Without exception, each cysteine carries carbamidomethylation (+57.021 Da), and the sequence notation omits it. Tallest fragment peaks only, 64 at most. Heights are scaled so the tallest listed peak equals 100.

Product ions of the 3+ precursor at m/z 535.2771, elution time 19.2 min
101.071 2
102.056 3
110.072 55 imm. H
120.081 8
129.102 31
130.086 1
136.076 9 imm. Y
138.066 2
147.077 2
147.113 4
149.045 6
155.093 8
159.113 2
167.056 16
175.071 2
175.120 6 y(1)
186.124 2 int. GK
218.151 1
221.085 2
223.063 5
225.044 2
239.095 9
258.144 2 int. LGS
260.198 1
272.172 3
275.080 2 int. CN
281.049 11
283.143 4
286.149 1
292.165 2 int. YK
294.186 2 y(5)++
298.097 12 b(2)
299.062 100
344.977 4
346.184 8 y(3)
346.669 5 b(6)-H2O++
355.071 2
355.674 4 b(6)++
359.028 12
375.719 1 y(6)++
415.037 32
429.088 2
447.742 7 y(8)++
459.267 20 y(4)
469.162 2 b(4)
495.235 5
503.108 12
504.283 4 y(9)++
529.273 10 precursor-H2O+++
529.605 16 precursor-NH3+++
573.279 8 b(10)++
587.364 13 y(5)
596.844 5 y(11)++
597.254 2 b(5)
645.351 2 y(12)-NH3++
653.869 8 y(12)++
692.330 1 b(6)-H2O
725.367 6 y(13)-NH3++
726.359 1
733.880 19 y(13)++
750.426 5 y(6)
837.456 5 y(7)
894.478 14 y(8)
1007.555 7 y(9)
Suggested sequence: HCNGKLGSYKINGR
Confidence in the match: 99%
PTMs: only the fixed ones
Precursor error: +2.9 ppm
Intensity explained: 47%
Backbone bonds with an ion: 12 of 13
Protein: Egl nine homolog 1 (EGLN1, Q9GZT9)
Measured neutral mass: 1602.809 Da
Residues the ladder does not order: N12-G13

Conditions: This one is from Homo sapiens. Sample conditions: strain: HEK293T; medium: DMEM with 10% fetal calf serum and 2 mM glutamine; method: Q Exactive, HCD, label-free. Proteins were digested with trypsin. Ion dissociation was performed by HCD.